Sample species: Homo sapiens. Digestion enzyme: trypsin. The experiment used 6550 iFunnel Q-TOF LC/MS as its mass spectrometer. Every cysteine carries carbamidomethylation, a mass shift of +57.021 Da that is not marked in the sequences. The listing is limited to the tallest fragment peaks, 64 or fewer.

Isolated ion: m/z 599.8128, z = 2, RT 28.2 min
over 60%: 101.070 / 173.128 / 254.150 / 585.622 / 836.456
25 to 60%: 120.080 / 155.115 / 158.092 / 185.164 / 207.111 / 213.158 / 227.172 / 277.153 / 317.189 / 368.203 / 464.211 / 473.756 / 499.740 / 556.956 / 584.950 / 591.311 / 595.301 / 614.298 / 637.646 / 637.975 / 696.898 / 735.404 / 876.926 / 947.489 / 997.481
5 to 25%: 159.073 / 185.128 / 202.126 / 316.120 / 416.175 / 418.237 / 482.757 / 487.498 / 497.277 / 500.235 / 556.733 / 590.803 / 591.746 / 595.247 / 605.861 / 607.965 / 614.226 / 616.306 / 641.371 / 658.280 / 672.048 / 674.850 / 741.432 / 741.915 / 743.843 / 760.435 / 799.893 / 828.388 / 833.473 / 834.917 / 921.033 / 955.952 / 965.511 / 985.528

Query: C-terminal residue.
R, arginine.

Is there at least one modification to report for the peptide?
No reportable modification.

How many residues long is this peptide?
Residues: 11.

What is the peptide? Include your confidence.
SFQTGLFTAAR, 99%

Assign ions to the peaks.
- imm Q, 101.070
- y8, 836.456
- y3, 317.189
- imm F, 120.080
- a2, 207.111
- b4, 464.211
- y9-H2O++, 473.756
- y7, 735.404
- y7++, 368.203
- y9-NH3, 947.489
- y1-NH3, 158.092
- b6-H2O, 616.306
- parent-H2O++, 590.803
- y9++, 482.757
- y4, 418.237